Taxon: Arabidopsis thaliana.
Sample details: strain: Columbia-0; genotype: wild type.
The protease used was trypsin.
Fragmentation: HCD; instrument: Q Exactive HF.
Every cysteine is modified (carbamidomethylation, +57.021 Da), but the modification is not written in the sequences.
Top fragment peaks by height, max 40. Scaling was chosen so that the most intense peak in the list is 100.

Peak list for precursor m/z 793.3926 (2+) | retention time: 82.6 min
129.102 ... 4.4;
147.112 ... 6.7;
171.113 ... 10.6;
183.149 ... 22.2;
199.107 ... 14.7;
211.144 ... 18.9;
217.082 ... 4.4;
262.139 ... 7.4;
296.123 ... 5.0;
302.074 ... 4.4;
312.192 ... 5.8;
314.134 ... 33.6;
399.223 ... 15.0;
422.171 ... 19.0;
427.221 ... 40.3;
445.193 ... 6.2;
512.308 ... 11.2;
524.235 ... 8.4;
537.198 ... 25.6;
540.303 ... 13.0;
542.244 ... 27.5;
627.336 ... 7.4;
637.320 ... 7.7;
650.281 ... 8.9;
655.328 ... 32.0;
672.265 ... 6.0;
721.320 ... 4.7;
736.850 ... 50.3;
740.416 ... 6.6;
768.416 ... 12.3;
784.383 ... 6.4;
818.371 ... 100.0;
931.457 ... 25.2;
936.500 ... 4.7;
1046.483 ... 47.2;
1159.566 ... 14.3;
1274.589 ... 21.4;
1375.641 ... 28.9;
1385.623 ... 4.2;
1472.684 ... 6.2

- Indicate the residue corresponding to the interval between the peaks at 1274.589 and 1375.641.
  Measured gap 101.052 versus residue mass 101.048: a match to threonine (T).

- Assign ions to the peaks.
  147.112 is y1 +K; 262.139 is y2 +D; 422.171 is y3 +C; 537.198 is y4 +D; 650.281 is y5 +I; 721.320 is y6 +A; 818.371 is y7 +P; 931.457 is y8 +L; 1046.483 is y9 +D; 1159.566 is y10 +I; 1274.589 is y11 +D; 1375.641 is y12 +T; 1472.684 is y13 +P; 736.850 is y13++; 211.144 is b2 +IP; 312.192 is b3 +T; 427.221 is b4 +D; 540.303 is b5 +I; 655.328 is b6 +D; 768.416 is b7 +L; 936.500 is b9 +PA; 129.102 is y1-H2O; 637.320 is b6-H2O; 183.149 is a2; 399.223 is a4; 512.308 is a5; 627.336 is a6; 740.416 is a7; 784.383 is parent-H2O++; 171.113 is int PT-CO; 199.107 is int PT; 217.082 is int TD; 296.123 is int PTD-H2O; 314.134 is int PTD; 445.193 is int TDID; 542.244 is int PTDID; 672.265 is int PAIDCD

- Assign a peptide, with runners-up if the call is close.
  IPTDIDLPAIDCDK [99%]

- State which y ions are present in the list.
  y1, y2, y3, y4, y5, y6, y7, y8, y9, y10, y11, y12 and y13.